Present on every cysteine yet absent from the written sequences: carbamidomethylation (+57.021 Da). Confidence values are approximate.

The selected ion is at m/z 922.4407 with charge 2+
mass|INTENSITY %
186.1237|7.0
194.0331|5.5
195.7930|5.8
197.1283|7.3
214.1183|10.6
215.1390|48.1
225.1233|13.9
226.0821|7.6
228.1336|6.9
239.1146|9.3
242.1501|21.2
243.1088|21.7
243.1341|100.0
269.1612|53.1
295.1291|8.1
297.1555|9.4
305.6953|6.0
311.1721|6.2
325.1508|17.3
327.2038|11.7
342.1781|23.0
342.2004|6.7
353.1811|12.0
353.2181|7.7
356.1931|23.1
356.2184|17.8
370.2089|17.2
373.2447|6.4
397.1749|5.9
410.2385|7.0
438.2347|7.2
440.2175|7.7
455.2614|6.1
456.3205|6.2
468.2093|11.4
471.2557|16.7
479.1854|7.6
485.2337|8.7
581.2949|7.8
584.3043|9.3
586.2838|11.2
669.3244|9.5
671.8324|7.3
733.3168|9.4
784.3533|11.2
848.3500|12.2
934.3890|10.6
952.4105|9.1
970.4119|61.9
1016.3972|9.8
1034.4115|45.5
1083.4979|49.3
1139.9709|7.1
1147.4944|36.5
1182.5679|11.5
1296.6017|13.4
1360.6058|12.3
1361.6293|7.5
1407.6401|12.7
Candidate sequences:
#1 IEIQNVLGEDM[+15.9949]DTTHL 0.99
Modified residues: oxidation on M11
Chemical formula: C77H126N20O30S
Theoretical neutral mass: 1842.8669 Da
Precursor error: -0.1 ppm
Bond coverage: 11 of 15
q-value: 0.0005
From protein: Probable serine/threonine-protein phosphatase PP2A regulatory subunit (paa-1, Q09543)
Position in protein: 270-285
Taxon: Caenorhabditis elegans
Fragment annotation: b2 at 243.1341 | y9-CH4SO at 970.4119 | y2 at 269.1612 | y10-CH4SO at 1083.4979 | a2 at 215.1390 | y9 at 1034.4115 | y10 at 1147.4944 | internal-IQN at 356.1931 | internal-QNV at 342.1781 | internal-QN at 243.1088 | internal-IQ at 242.1501 | b3 at 356.2184 | y3 at 370.2089 | y4 at 471.2557 | b2-H2O at 225.1233 | y12-CH4SO at 1296.6017 | y12 at 1360.6058 | y7 at 848.3500 | internal-NVL at 327.2038 | y11-CH4SO at 1182.5679 | y5 at 586.2838 | y7-CH4SO at 784.3533 | internal-NV at 214.1183 | y9-H2O at 1016.3972 | y6-CH4SO at 669.3244 | y6 at 733.3168 | internal-TH at 239.1146 | internal-EIQN at 485.2337 | b5-NH3 at 581.2949 | internal-NV-CO at 186.1237 | internal-IQNV at 455.2614

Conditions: The sample comes from Caenorhabditis elegans. The sample: strain: syp-4::ha(ie29); gfp::cosa-1(meIs8); genotype: HA-tagged SYP-4, GFP-tagged COSA-1; material: meiotic nuclei from germline; time: young adult (48 hours after L1); medium: peptone-enriched nematode growth medium with E. coli OP50; treatment: bait: anti-HA antibody (SYP-4::HA); extract: anti-HA immunoprecipitation, in-gel digestion. For digestion, chymotrypsin was used.